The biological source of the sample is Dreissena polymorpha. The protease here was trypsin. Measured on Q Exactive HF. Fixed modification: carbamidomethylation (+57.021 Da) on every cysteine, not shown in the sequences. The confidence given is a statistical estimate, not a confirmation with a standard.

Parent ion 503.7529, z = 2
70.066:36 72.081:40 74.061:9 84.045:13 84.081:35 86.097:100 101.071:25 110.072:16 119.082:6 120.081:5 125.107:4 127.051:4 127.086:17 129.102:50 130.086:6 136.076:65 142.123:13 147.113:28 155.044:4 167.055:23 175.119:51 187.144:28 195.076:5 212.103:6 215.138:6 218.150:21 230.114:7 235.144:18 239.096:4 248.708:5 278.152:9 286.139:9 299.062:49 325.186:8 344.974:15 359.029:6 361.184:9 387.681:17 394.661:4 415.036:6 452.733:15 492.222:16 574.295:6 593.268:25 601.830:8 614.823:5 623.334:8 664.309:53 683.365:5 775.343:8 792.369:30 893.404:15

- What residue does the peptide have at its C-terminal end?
  Arginine (R).

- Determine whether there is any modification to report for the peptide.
  No, nothing to report.

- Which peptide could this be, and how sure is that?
  ITQATMADR
Match confidence: 0.99

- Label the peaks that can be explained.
  imm. T (74.061) | imm. Q-NH3 (84.045) | imm. L/I (86.097) | imm. Q (101.071) | y1 (175.119) | a2 (187.144) | b2 (215.138) | b3-H2O (325.186) | y3 (361.184) | y7-H2O(2+) (387.681) | y4 (492.222) | y5 (593.268) | y6 (664.309) | y7-NH3 (775.343) | y7 (792.369) | y8 (893.404)

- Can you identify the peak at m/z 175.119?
  Ion: y1. m/z: 175.119. Corresponds to the last residue (R), charge 1+.

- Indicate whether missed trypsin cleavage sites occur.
  Count: 0.

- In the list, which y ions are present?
  y1, y3, y4, y5, y6, y7 and y8.